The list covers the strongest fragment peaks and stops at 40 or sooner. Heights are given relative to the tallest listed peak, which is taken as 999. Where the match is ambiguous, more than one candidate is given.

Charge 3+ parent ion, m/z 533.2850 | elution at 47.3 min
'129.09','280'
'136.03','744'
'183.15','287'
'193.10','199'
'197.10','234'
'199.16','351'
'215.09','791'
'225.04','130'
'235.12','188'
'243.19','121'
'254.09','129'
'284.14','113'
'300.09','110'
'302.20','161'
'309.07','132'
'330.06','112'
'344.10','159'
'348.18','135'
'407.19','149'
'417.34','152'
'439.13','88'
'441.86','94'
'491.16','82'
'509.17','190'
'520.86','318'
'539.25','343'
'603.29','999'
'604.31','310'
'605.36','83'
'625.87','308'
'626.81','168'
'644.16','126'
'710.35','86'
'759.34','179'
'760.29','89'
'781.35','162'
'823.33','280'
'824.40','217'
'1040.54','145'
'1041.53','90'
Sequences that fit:
  M(ox)SLPISATHLEINR (90%)
PTMs: oxidation on M1
Error: +2.4 ppm
Explained intensity: 19%
Bonds covered: 6 of 13
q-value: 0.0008
Source protein: acetyl-CoA carboxylase (LOC108715603, A0A1L8HZX3)
Position in protein: 1303-1316
Species: Xenopus laevis
Observed mass: 1596.833 Da
Assignments:
520.86	y9++
625.87	y11++
235.12	b2
781.35	y6
1040.54	y9
348.18	b3
644.16	y5
330.06	b3-H2O
441.86	y7++
1041.53	y9 M+1

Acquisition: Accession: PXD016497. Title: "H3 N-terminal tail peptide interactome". Sample species: Xenopus laevis. Conditions of this sample: material: egg extract; extract: biotinylated H3.3 N-terminal tail peptide pull-down, streptavidin beads. Proteolytic enzyme: trypsin. MS/MS on Orbitrap Fusion, fragmentation by HCD. Low-resolution MS/MS; allow 0.5 m/z on fragment masses.